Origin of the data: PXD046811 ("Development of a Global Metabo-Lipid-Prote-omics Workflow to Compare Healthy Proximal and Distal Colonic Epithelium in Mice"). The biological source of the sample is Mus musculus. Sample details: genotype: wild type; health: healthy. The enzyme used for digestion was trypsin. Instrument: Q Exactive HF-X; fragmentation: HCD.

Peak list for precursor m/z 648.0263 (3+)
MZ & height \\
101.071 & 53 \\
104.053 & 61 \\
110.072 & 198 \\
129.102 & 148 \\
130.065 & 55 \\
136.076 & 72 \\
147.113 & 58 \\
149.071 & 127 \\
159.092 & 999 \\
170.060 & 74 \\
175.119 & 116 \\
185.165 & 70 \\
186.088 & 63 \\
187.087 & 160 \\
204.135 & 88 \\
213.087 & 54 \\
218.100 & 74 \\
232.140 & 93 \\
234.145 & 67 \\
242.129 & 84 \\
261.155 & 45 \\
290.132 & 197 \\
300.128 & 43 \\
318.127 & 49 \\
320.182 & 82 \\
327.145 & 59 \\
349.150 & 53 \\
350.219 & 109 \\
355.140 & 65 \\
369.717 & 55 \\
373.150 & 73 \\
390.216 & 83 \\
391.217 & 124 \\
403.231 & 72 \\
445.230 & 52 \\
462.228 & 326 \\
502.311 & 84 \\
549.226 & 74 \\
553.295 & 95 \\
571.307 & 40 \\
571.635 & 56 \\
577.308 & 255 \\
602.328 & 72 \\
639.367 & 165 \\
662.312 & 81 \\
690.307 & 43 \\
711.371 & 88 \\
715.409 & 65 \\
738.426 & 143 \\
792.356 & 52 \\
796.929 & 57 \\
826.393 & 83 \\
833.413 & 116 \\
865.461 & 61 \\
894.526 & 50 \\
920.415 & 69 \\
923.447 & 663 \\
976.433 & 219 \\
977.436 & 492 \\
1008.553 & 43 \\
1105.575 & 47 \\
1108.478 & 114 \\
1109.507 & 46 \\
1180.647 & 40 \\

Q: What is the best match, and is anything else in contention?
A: VIHGNQIATNGVVHVIDR
P(correct): 99%

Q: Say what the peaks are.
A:
* 175.119 = y1
* 403.231 = y3
* 320.182 = y5^2
* 738.426 = y6
* 369.717 = y6^2
* 1008.553 = y9
* 1180.647 = y11
* 796.929 = y15^2
* 865.461 = y16^2
* 577.308 = y16^3
* 350.219 = b3
* 1105.575 = b11
* 553.295 = b11^2
* 185.165 = a2
* 101.071 = Q immonium
* 110.072 = H immonium
Likely also present: EGWPDSAYGVSK (2+), giving y1 147.113, y2 234.145, b3 373.150, y7 711.371, y8 826.393, y9 923.447